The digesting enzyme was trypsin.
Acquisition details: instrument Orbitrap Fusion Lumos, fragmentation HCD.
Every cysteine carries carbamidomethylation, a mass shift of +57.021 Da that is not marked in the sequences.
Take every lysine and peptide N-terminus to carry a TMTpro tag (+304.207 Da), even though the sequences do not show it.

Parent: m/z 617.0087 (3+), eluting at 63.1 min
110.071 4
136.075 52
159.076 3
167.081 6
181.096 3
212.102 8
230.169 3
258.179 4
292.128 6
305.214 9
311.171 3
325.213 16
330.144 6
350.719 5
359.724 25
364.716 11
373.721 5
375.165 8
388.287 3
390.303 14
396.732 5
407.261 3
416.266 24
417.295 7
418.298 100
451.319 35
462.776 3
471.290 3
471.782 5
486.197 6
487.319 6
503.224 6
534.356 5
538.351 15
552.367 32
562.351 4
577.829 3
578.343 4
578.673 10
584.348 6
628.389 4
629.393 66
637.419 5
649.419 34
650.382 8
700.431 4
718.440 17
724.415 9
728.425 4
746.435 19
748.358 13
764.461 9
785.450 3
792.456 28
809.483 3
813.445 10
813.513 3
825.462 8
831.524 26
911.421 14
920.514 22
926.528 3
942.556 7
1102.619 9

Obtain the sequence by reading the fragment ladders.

Given a precursor m/z of 617.0087 and a charge of 3+, the neutral mass equals 1848.004 Da.

Beginning at water plus a proton (19.018), read the y ions from the C-terminus:
y1 451.319: +432.301 = K(+304.21)
y2 552.367: +101.048 = T
y3 649.419: +97.052 = P
MH+ exceeds the last y ion by 1199.59, corresponding to an unresolved gap

b series, read from the N-terminus, beginning at a proton (1.007):
b1 418.298: +417.291 = L/I with the terminal +304.21
b3 629.393: +211.095 = perhaps N + P (order unknown)
b4 792.456: +163.063 = Y
b5 920.514: +128.058 = Q

The complement of y 649.419 lies 280.09 from b 920.514: an unresolved gap

That gives L[211.095]YQ[280.09]PTK; these steps do not settle the rest. I and L are not distinguished.

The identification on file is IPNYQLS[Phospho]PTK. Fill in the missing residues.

211.095 Da is PN, whose residues add up to 211.096.
280.09 Da is LS[Phospho], whose residues add up to 280.082.
Whole peptide: calculated 1848.004 Da, measured 1848.004.

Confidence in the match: confident, 99%
Peak labels: 451.319 y1, 552.367 y2, 649.419 y3, 325.213 y3 2+, 418.298 b1, 629.393 b3, 792.456 b4, 920.514 b5, 534.356 y2-H2O, 718.440 y4-H3PO4, 359.724 y4-H3PO4 2+, 831.524 y5-H3PO4, 416.266 y5-H3PO4 2+, 1102.619 b7-H3PO4, 390.303 a1, 764.461 a4, 584.348 precursor-H3PO4 3+, 212.102 internal PN, 292.128 internal YQ, 375.165 internal PNY, 503.224 internal PNYQ, 136.075 Y immonium, 305.214 intact tag